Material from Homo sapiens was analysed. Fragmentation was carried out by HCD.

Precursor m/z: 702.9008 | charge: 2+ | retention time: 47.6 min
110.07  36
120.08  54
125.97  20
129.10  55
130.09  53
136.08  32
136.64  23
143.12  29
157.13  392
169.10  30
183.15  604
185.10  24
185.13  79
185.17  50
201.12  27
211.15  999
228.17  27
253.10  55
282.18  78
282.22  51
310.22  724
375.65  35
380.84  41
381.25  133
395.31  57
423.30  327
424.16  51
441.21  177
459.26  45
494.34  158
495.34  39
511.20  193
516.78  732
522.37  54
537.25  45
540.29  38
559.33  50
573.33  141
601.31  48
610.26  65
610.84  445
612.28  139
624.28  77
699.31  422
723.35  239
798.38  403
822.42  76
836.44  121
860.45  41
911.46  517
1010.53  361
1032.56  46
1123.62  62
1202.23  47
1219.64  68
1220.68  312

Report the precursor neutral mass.
1403.787 Da, the result of (m/z minus 1.00728) times 2.

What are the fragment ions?
y4+	441.21
y6+	612.28
y7+	699.31
y8+	798.38
y9+	911.46
y10+	1010.53
y11+	1123.62
y12+	1220.68
y12++	610.84
b2+	185.13
b3+	282.18
b5+	494.34
y5-H2O+	537.25
a2+	157.13
PLV internal	310.22
IPLV internal	423.30
GNHD internal	424.16
PLVLV internal	522.37
imm H	110.07

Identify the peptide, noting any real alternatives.
AIPLVLVSGNHDIG - near certain, 99%

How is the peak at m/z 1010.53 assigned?
The ion y10+ accounts for m/z 1010.53: the last 10 residues (VLVSGNHDIG), charge 1+.

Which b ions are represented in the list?
b2, b3 and b5.

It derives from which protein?
Serine/threonine-protein phosphatase CPPED1 (CPPED1, Q9BRF8), residues 118 to 131.

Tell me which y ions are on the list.
y4, y6, y7, y8, y9, y10, y11 and y12.